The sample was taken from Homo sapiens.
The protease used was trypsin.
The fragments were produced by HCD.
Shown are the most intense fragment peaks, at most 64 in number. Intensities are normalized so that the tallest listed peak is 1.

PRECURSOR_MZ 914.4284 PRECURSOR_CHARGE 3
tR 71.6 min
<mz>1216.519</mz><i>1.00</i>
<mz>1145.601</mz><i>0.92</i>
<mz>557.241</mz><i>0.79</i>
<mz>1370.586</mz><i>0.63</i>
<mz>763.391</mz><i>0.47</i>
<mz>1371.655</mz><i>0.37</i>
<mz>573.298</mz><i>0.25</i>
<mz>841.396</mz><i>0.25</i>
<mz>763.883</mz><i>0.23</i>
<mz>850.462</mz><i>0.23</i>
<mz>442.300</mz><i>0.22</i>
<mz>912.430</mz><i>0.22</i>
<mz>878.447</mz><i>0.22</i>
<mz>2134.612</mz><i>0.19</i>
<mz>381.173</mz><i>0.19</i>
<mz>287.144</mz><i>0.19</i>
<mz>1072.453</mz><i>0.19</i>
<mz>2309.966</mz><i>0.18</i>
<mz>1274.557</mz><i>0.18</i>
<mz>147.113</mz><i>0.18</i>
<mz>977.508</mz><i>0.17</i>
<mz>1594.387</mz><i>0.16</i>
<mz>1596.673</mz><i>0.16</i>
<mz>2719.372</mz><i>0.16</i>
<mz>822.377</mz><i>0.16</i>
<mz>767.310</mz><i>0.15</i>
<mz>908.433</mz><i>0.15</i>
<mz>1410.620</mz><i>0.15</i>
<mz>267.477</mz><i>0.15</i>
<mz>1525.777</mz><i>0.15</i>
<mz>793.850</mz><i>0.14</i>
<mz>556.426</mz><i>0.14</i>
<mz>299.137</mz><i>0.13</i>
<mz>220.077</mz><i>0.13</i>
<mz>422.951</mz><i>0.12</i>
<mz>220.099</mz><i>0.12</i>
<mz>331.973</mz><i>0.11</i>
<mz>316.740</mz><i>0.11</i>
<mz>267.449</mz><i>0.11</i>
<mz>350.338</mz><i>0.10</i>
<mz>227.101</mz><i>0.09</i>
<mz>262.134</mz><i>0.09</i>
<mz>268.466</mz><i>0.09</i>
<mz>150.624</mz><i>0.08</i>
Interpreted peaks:
mz,ion
147.113,y1
442.300,y4
878.447,y7
977.508,y8
1145.601,y10
573.298,y10²⁺
1525.777,y14
763.391,y14²⁺
287.144,b2
841.396,b9
912.430,b10
1072.453,b11
1216.519,b13
1370.586,b15
1596.673,b17
908.433,prec-H2O³⁺
227.101,internal PE
299.137,internal SGPG
Shortlist: {"[Carbamyl]-SRPNASGGAAC[Carbamidomethyl]SGPGPEPAVFC[Carbamidomethyl]EPVVK": "strong"}
Modified residues: carbamylation on the N-terminus, carbamidomethylation on C11 and carbamidomethylation on C22; Calculated monoisotopic mass: 2740.2697 Da; Mass error: -2.3 ppm; Matched intensity: 55%; Cleavages seen: 11 of 26; Protein's organism: Homo sapiens